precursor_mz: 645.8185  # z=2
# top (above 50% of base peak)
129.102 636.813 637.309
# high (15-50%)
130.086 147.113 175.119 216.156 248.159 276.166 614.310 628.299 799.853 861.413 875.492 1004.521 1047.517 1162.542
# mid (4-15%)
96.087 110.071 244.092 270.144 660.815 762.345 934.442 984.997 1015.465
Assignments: 175.119 y1 +R; 276.166 y2 +T; 762.345 y6; 861.413 y7 +V; 1047.517 y9 +SV; 1162.542 y10 +D; 1015.465 b9; 636.813 p-H2O++; 637.309 p-NH3++
Possible sequences: {"KDSVVQNEDTR": "99%"}
Modified residues: none
Calculated mass: 1289.6212 Da
Explained intensity: 46%
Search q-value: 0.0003
From protein: Uncharacterized protein (A0A7M7LJU2)
Organism: Nasonia vitripennis
Precursor neutral mass: 1289.622 Da

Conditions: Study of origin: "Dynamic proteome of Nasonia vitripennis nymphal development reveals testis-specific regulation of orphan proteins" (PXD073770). Species sampled: Nasonia vitripennis. Cleavage enzyme: trypsin. The instrument was Q Exactive HF.